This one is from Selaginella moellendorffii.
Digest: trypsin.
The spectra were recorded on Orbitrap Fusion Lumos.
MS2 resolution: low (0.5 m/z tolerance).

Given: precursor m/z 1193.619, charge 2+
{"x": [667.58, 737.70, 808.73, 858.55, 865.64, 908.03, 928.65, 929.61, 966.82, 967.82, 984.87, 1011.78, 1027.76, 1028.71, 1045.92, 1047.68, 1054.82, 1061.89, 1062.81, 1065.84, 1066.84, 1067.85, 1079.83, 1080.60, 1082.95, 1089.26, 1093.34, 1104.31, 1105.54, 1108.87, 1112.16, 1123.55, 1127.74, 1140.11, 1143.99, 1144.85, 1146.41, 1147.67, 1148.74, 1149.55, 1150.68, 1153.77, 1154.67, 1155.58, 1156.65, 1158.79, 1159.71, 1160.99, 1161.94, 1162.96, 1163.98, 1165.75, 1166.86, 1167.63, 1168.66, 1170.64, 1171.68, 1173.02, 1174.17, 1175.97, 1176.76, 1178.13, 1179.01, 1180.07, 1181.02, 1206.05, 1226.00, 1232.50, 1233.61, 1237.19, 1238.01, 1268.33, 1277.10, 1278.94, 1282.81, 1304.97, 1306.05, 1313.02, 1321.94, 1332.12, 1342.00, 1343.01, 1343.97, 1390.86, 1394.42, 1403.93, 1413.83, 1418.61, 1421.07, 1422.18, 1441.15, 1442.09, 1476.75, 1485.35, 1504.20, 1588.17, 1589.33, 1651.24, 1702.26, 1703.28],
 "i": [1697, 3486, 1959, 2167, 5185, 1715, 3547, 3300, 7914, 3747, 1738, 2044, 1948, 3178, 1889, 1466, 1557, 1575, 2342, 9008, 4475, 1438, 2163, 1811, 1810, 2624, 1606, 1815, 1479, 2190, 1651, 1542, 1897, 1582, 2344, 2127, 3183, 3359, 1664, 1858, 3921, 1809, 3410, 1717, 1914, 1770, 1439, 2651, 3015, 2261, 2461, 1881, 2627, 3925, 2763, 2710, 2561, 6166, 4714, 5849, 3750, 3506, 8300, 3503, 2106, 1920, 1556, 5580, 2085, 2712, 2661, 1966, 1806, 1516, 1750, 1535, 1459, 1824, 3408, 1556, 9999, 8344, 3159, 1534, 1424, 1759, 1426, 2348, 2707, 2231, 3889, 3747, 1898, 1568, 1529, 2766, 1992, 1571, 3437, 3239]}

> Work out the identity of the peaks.
737.70: y7+
808.73: y8+
865.64: y9+
966.82: y10+
1065.84: y11+
1179.01: y12+
1342.00: y13+
1441.15: y14+
1588.17: y15+
1702.26: y16+
1079.83: y21++
1321.94: b12+
1421.07: b13+
667.58: b7-H2O+
928.65: b9-H2O+
1027.76: b10-H2O+
1028.71: b10-NH3+
1403.93: b13-NH3+
967.82: y10+ iso1
1066.84: y11+ iso1
1180.07: y12+ iso1
1343.01: y13+ iso1
1422.18: b13+ iso1
1442.09: y14+ iso1
1589.33: y15+ iso1
1703.28: y16+ iso1

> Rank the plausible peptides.
  EVGDGNLNFVYIVTGASGSFVLK | 0.99

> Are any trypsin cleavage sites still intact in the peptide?
The peptide contains none.